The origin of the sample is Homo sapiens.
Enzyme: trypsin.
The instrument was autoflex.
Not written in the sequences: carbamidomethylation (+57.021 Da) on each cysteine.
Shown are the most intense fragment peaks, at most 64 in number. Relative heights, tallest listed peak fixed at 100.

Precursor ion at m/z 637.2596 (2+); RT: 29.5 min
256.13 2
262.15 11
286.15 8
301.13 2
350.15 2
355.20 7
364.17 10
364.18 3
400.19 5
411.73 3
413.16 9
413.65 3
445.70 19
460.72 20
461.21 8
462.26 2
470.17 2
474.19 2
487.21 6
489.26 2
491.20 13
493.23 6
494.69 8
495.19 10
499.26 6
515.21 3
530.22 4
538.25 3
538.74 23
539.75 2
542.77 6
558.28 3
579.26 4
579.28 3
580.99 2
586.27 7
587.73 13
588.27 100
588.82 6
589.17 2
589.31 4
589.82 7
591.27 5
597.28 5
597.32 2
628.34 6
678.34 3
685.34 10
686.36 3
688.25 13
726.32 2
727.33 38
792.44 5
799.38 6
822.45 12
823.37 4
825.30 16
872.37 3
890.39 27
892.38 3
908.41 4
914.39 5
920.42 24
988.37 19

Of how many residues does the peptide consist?
It contains 9 residues.

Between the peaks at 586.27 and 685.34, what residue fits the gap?
With a residue mass of 99.07, valine (V) matches the gap of 99.07.

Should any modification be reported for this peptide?
Yes, record phosphorylation on S7.

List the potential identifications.
VWYHVCS(+79.97)SR
How sure: 0.90
Alternatives: VWYHVCSS(+79.97)R - 0.05
The fragments leave the site open.

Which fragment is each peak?
262.15 y_2 +SR | 589.17 y_4 +CS(+79.97) | 688.25 y_5 +V | 825.30 y_6 +H | 413.16 y_6^2+ | 988.37 y_7 +Y | 494.69 y_7^2+ | 587.73 y_8^2+ +W | 286.15 b_2 +VW | 586.27 b_4 +YH | 685.34 b_5 +V | 491.20 y_4-H3PO4 | 727.33 y_6-H3PO4 | 364.17 y_6-H3PO4^2+ | 890.39 y_7-H3PO4 | 445.70 y_7-H3PO4^2+ | 538.74 y_8-H3PO4^2+ | 914.39 b_7-H3PO4 | 558.28 a_4 | 588.27 parent-H3PO4^2+ | 301.13 internal YH | 400.19 internal YHV | 487.21 internal WYH | 495.19 y_7^2+ isotope

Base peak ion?
The peak at m/z 588.27 comes from parent-H3PO4^2+, that is, the whole peptide after loss of phosphoric acid.

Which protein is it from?
ATP-dependent RNA helicase DDX1 (DDX1, Q92499), residues 626 to 634.

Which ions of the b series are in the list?
b2, b4 and b5.

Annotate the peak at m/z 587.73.
The signal at m/z 587.73 is annotated y_8^2+: the last 8 residues (WYHVCSSR), charge 2+.